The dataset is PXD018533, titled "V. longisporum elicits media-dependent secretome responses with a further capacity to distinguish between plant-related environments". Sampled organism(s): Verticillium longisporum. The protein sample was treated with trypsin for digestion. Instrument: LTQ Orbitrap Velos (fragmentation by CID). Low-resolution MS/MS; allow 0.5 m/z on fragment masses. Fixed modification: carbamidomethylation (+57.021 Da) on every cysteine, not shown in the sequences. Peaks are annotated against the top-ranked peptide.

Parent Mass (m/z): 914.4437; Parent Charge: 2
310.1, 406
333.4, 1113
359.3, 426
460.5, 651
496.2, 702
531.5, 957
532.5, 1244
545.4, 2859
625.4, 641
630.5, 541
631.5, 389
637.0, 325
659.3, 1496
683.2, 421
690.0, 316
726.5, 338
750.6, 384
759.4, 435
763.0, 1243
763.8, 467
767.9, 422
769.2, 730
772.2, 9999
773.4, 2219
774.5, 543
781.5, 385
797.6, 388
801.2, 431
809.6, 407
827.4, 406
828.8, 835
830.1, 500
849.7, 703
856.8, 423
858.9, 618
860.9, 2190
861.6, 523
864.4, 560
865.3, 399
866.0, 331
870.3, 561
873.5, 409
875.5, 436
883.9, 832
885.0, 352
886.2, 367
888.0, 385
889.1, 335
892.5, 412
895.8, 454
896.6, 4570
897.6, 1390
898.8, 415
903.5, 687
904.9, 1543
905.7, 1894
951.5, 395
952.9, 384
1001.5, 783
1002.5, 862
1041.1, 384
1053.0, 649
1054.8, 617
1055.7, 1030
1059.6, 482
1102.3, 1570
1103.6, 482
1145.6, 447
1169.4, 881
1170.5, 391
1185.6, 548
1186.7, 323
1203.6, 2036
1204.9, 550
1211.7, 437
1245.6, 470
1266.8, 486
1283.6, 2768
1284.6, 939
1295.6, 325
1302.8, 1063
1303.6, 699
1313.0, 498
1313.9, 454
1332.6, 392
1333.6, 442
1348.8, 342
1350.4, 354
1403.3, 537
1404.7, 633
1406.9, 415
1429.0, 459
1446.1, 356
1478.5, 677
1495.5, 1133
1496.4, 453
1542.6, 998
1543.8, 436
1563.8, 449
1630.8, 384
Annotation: [(333.4, "y2 +WK"), (545.4, "y4 +PD"), (659.3, "y5 +N"), (1001.5, "y8 +DLN"), (1102.3, "y9 +T"), (1203.6, "y10 +T"), (1332.6, "y11 +E"), (1542.6, "y13 +PL"), (772.2, "y13++"), (828.8, "y14++ +I"), (496.2, "b5"), (625.4, "b6 +E"), (726.5, "b7 +T"), (827.4, "b8 +T"), (1055.7, "b10 +DL"), (1169.4, "b11 +N"), (1283.6, "b12 +N"), (1495.5, "b14 +PD"), (1185.6, "y10-H2O"), (763.0, "y13-H2O++"), (905.7, "precursor-H2O++"), (1170.5, "b11 isotope"), (1284.6, "b12 isotope"), (1496.4, "b14 isotope"), (1543.8, "y13 isotope")]
Assignment: GDIPLETTDLNNPDWK
Match confidence: 99%
Other possibilities: -
Mass error: +2.3 ppm
Matched intensity: 43%
Bonds covered: 10 of 15
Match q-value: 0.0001
Neutral mass: 1826.873 Da
Order taken from the database: G1-D2, P4-L5, D9-L10, P13-D14, W15-K16